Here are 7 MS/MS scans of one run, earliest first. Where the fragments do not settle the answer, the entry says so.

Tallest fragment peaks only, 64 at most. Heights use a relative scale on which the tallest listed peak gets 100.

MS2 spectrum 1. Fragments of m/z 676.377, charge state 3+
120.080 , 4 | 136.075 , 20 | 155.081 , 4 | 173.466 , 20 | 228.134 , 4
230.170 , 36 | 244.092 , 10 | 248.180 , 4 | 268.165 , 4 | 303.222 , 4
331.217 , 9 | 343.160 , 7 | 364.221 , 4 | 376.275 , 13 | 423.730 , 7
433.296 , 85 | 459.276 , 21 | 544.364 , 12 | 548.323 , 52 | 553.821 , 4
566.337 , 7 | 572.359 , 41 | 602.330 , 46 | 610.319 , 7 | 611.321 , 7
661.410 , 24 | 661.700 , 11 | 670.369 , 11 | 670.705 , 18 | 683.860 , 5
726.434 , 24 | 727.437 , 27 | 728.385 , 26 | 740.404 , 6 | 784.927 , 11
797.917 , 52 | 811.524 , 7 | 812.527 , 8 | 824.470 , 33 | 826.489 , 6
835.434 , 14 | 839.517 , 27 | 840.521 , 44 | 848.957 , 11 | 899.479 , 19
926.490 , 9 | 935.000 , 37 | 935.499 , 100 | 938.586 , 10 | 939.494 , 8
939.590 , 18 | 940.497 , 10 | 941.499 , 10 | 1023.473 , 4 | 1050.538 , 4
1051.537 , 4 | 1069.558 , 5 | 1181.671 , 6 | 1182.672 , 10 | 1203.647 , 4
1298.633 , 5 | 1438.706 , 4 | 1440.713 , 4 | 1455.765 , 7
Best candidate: [TMT6plex]-TQLPGLVQDYLDGK[TMT6plex] and a sodium ion in place of a proton (+21.982 Da), position not fixed by the fragments [90%]
Precursor neutral mass: 2026.109 Da
What each peak is: immonium Y at 136.075 | PG internal at 155.081 | VQ internal at 228.134 | cleaved tag at 230.170 | LPG internal at 268.165 | a_1 at 303.222 | b_1 at 331.217 | y_1 at 376.275 | y_2 at 433.296 | b_2 at 459.276 | a_3 at 544.364 | y_3 at 548.323 | b_3 at 572.359 | y_4 at 661.410 | prec-H2O 3+ at 670.369 | prec-NH3 3+ at 670.705 | b_5 at 726.434 | y_11 2+ at 728.385 | y_12 2+ at 784.927 | a_6 at 811.524 | y_5 at 824.470 | b_6 at 839.517 | y_13 2+ at 848.957 | b_7 at 938.586 | b_9 at 1203.647 | y_11 at 1455.765

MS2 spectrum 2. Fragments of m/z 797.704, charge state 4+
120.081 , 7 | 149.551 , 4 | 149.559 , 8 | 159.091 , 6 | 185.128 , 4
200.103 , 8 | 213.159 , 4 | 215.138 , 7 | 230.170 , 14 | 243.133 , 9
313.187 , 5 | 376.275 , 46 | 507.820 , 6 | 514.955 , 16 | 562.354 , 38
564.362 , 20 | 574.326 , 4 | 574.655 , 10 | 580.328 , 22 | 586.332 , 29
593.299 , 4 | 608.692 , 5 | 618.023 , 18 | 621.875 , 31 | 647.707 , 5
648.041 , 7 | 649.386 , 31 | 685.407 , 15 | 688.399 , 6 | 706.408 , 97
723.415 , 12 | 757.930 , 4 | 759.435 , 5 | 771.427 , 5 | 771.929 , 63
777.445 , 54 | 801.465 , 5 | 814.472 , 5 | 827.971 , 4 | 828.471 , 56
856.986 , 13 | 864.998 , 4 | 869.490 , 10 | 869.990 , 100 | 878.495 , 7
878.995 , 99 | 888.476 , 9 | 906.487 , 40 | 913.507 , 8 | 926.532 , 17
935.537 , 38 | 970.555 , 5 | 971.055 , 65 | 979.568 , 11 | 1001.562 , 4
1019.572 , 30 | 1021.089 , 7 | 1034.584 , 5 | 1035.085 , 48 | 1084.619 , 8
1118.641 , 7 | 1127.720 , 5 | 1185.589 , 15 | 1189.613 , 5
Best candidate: [TMT6plex]-ALK[TMT6plex]NELN[Deamidated]GNELTLAQVLEAGSWK[TMT6plex] at M+1 [90%]
PTMs: a TMT 6/10/11-plex tag on the N-terminus, a TMT 6/10/11-plex tag on K3, deamidation on N7 and a TMT 6/10/11-plex tag on K23
Chemical formula: C134[13C]12H239N32[15N]3O43
Precursor neutral mass: 3186.787 Da (M+1 peak)
What each peak is: immonium W at 159.091 | LA internal at 185.128 | AQ internal at 200.103 | VL internal at 213.159 | LT internal at 215.138 | cleaved tag at 230.170 | EL internal at 243.133 | LAQ internal at 313.187 | y_1 at 376.275 | b_5 2+ at 507.820 | y_2 at 562.354 | b_6 2+ at 564.362 | b_7 2+ at 621.875 | y_3 at 649.386 | y_4-H2O at 688.399 | y_4 at 706.408 | y_12-NH3 2+ at 757.930 | y_5-H2O at 759.435 | b_10 2+ at 771.929 | y_5 at 777.445 | y_13-NH3 2+ at 814.472 | b_11 2+ at 828.471 | b_12-H2O 2+ at 869.990 | y_14-H2O 2+ at 878.495 | b_12 2+ at 878.995 | y_6-H2O at 888.476 | y_6 at 906.487 | b_13-H2O 2+ at 926.532 | b_13 2+ at 935.537 | b_14 2+ at 971.055 | y_7-H2O at 1001.562 | y_7 at 1019.572 | b_15 2+ at 1035.085 | b_16 2+ at 1084.619 | y_8 at 1118.641 | b_6 at 1127.720

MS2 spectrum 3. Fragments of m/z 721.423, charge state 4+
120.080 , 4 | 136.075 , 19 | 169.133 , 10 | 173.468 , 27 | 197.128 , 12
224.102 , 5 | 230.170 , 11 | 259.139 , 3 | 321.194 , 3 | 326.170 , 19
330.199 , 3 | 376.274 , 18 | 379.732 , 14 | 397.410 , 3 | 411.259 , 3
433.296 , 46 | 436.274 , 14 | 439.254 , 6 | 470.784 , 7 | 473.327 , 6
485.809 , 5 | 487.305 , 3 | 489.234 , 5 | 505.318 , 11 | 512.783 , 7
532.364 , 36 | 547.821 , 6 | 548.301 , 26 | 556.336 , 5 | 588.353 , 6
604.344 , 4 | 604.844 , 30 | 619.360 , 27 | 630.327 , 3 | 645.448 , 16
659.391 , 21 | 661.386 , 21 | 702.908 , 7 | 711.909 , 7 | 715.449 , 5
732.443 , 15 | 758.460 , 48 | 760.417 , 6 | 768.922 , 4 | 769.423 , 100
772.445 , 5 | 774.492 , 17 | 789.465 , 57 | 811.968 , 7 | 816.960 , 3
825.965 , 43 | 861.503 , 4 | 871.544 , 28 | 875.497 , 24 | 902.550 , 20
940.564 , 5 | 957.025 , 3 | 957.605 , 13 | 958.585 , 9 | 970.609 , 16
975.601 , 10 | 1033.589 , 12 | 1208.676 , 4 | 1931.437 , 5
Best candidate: [TMT6plex]-TLTAVH[Carbamidomethyl]DAILTDLVYPVEIVGK[TMT6plex] [65%]; [TMT6plex]-TLTAVHD[Carbamidomethyl]AILTDLVYPVEIVGK[TMT6plex] [10%]
The doubt is over which residue is modified.
Precursor neutral mass: 2881.663 Da
What each peak is (best match): immonium Y at 136.075 | PV-CO internal at 169.133 | PV internal at 197.128 | cleaved tag at 230.170 | PVE internal at 326.170 | y_1 at 376.274 | y_2 at 433.296 | PVEI internal at 439.254 | y_7 2+ at 485.809 | YPVE internal at 489.234 | b_7 2+ at 512.783 | y_3 at 532.364 | b_8 2+ at 548.301 | b_9 2+ at 604.844 | y_4 at 645.448 | b_10 2+ at 661.386 | b_11-H2O 2+ at 702.908 | b_11 2+ at 711.909 | b_5 at 715.449 | b_12-H2O 2+ at 760.417 | b_12 2+ at 769.423 | y_12-H2O 2+ at 772.445 | y_5 at 774.492 | b_13-H2O 2+ at 816.960 | b_13 2+ at 825.965 | b_14 2+ at 875.497 | b_15 2+ at 957.025 | y_7 at 970.609 | b_9 at 1208.676

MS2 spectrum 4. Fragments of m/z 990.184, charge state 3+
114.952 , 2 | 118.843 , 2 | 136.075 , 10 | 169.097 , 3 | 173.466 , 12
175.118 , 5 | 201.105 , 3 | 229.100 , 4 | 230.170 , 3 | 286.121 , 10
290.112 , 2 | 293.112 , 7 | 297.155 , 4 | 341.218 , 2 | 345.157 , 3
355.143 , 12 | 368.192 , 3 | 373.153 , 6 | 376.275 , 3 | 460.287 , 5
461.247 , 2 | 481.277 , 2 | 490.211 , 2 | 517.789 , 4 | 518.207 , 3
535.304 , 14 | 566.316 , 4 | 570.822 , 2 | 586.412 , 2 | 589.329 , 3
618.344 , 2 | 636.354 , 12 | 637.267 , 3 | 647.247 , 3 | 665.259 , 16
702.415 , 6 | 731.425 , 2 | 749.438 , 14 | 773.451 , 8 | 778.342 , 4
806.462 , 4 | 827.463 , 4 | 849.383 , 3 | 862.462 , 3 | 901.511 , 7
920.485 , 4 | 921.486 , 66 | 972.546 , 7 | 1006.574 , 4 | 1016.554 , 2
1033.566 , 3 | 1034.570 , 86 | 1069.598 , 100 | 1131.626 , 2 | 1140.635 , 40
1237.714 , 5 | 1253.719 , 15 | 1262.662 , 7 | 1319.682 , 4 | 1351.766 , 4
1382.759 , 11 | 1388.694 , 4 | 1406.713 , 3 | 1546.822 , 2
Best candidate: [TMT6plex]-SAFTIGDLPM[Oxidation]GSYEIAPAQALETAIR at M+1 [99%]
PTMs: a TMT 6/10/11-plex tag on the N-terminus and oxidation on M10
Chemical formula: C129[13C]4H212N31[15N]O42S
Precursor neutral mass: 2967.530 Da (M+1 peak)
What each peak is: immonium Y at 136.075 | AP internal at 169.097 | y_1 at 175.118 | cleaved tag at 230.170 | YE internal at 293.112 | PAQ internal at 297.155 | APAQ internal at 368.192 | y_4 at 460.287 | PAQAL internal at 481.277 | b_3 at 535.304 | y_11 2+ at 570.822 | y_5 at 589.329 | b_4-H2O at 618.344 | b_4 at 636.354 | y_6 at 702.415 | b_5-H2O at 731.425 | b_5 at 749.438 | y_7 at 773.451 | b_6 at 806.462 | y_8 at 901.511 | b_7 at 921.486 | y_9 at 972.546 | a_8 at 1006.574 | b_8-H2O at 1016.554 | b_8 at 1034.570 | y_10 at 1069.598 | b_9 at 1131.626 | y_11 at 1140.635 | y_12 at 1253.719 | y_13 at 1382.759

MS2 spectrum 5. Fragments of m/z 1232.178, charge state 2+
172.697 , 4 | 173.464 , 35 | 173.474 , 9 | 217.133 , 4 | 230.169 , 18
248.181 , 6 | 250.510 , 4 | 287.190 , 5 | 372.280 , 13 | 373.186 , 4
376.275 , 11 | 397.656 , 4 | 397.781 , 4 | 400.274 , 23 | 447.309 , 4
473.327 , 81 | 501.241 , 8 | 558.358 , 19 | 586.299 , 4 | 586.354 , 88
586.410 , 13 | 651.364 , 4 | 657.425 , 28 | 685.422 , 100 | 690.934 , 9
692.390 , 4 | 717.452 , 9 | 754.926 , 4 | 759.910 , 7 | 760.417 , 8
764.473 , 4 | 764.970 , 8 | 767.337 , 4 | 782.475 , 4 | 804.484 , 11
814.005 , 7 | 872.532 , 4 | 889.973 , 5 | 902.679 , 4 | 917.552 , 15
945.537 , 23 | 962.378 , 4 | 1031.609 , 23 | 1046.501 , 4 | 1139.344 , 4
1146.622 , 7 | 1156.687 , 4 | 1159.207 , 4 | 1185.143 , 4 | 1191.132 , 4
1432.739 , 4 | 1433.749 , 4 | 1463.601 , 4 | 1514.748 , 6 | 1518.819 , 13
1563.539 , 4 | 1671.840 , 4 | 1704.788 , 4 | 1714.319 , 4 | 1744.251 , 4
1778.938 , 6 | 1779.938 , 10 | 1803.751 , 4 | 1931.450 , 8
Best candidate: [TMT6plex]-GLWVPYPFQN[Deamidated]NLSMLPK[TMT6plex] [98%]
PTMs: a TMT 6/10/11-plex tag on the N-terminus, deamidation on N10 and a TMT 6/10/11-plex tag on K17
Chemical formula: C112[13C]8H181N23[15N]2O28S
Precursor neutral mass: 2462.341 Da
What each peak is: cleaved tag at 230.169 | b_1 at 287.190 | a_2 at 372.280 | PFQ internal at 373.186 | y_1 at 376.275 | b_2 at 400.274 | y_2 at 473.327 | a_3 at 558.358 | b_3 at 586.354 | y_3 at 586.410 | a_4 at 657.425 | b_4 at 685.422 | y_4 at 717.452 | y_11 2+ at 759.910 | y_11 2+ 13C at 760.417 | b_5-H2O at 764.473 | b_5 at 782.475 | y_5 at 804.484 | y_13 2+ at 889.973 | b_6 at 945.537 | y_7 at 1031.609 | y_8 at 1146.622 | b_10 at 1432.739 | b_10 13C at 1433.749 | y_11 at 1518.819 | y_13 at 1778.938 | y_13 13C at 1779.938

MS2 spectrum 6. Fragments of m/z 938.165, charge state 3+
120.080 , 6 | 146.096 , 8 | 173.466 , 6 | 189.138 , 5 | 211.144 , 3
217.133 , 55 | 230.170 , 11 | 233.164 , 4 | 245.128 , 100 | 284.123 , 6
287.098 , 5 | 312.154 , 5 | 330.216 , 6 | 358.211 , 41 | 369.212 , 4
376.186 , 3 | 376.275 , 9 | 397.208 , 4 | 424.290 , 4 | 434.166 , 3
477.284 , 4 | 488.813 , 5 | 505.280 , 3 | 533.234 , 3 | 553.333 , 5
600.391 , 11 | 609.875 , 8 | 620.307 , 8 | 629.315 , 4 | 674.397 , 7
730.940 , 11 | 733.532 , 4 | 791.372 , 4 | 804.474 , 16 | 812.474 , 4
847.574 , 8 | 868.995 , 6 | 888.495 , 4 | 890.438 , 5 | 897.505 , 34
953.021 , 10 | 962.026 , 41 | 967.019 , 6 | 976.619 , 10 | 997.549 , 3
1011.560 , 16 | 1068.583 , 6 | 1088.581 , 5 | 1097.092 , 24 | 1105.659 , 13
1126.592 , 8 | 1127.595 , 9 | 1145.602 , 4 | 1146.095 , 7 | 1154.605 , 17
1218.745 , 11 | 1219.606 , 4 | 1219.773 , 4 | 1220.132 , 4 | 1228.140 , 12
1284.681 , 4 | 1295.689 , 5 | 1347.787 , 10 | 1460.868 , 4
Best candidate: [TMT6plex]-IVGTPDGQEPAPVDYVSILPEGIVD at M+3 [60%]
Precursor neutral mass: 2811.473 Da (M+3 peak)
What each peak is: cleaved tag at 230.170 | b_4 at 600.391 | y_6 at 629.315 | b_6 at 812.474 | b_8 at 997.549 | b_9 at 1126.592 | b_9 13C at 1127.595

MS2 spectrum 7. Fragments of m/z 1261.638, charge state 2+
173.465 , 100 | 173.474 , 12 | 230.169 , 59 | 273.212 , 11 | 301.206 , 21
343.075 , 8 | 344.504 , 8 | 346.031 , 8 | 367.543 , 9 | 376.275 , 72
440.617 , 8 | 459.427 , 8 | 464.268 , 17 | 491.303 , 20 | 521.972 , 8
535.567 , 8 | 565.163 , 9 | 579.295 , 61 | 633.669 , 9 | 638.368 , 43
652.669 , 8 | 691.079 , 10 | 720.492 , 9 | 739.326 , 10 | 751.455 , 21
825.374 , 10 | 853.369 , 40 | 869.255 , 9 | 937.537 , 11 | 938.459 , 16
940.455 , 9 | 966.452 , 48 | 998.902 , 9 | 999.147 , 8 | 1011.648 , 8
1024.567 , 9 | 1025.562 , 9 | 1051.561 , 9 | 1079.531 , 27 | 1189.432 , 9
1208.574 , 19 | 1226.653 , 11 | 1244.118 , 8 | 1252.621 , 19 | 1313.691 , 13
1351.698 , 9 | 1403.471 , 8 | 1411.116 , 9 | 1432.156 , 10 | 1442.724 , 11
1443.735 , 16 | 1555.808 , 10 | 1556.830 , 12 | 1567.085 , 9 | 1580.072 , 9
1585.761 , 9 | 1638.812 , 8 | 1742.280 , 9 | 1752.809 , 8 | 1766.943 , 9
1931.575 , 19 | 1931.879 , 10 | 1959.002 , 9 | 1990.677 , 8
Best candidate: [TMT6plex]-AYDC[Carbamidomethyl]NIIESTTSWLFDK[TMT6plex] at M+1 [99%]
PTMs: a TMT 6/10/11-plex tag on the N-terminus, carbamidomethylation on C4 and a TMT 6/10/11-plex tag on K17
Chemical formula: C108[13C]8H175N23[15N]2O35S
Precursor neutral mass: 2521.261 Da (M+1 peak)
What each peak is: cleaved tag at 230.169 | a_1 at 273.212 | b_1 at 301.206 | y_1 at 376.275 | b_2 at 464.268 | y_2 at 491.303 | b_3 at 579.295 | y_3 at 638.368 | b_4 at 739.326 | y_4 at 751.455 | a_5 at 825.374 | b_5 at 853.369 | y_5 at 937.537 | a_6 at 938.459 | b_6 at 966.452 | y_6 at 1024.567 | y_6 13C at 1025.562 | b_7 at 1079.531 | b_8 at 1208.574 | y_8 at 1226.653 | prec-NH3 2+ at 1252.621 | y_9 at 1313.691 | y_10 at 1442.724 | y_10 13C at 1443.735 | y_11 at 1555.808 | b_13-H2O at 1752.809

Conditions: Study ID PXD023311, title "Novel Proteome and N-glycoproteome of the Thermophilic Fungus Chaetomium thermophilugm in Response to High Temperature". The material is from Thermochaetoides thermophila. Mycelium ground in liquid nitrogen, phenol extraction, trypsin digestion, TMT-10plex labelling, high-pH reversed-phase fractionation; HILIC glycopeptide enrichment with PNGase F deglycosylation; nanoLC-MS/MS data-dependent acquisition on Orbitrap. Proteolysis: trypsin. Which instrument and fragmentation? Q Exactive Plus and HCD.